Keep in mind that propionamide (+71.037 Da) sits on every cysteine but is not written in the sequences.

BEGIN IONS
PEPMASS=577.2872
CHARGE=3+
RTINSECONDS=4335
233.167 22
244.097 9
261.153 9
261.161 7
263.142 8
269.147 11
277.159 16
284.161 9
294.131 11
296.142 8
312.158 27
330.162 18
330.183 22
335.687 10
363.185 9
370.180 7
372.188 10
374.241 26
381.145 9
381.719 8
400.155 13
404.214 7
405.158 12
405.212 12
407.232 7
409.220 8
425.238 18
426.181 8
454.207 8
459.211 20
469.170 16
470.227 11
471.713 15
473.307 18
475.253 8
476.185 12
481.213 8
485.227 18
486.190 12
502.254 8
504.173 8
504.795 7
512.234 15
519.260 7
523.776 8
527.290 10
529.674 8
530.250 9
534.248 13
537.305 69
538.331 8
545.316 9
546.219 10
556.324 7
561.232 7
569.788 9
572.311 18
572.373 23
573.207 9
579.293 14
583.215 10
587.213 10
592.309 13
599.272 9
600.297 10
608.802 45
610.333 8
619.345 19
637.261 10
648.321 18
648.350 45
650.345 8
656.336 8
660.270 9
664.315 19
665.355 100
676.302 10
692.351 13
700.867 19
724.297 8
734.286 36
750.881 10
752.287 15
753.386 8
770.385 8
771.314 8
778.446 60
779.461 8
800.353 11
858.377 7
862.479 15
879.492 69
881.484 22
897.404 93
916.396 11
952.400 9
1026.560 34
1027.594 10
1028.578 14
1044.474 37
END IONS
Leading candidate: SIEEACFTLQYLNK
Conf.: 0.99
Other contenders: none close
Mods: only the fixed ones; Chemical formula: C77H120N18O25S; Mass error: +0.3 ppm; Intensity explained: 30%; Backbone bonds with an ion: 10 of 13; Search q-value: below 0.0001; Source protein: Microtubule-associated protein 1B (MAP1B, P46821); Location: 377-390; Species: Homo sapiens; Observed mass: 1728.840 Da; Order not shown by the fragments: S1-E3, N13-K14
Annotated peaks: 261.153: y2 | 374.241: y3 | 537.305: y4 | 665.355: y5 | 778.446: y6 | 879.492: y7 | 1026.560: y8 | 330.162: b3 | 459.211: b4 | 530.250: b5 | 952.400: b8 | 862.479: y7-NH3 | 312.158: b3-H2O | 512.234: b5-H2O | 405.212: LQY internal | 504.173: EEAC internal

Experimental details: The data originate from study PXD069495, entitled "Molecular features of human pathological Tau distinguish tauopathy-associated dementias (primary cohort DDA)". This one is from Homo sapiens. Sample conditions: material: cerebral cortex; clinical group: chronic traumatic encephalopathy; extract: sarkosyl-insoluble fraction. Digestion enzyme: trypsin. MS/MS acquired on timsTOF Pro.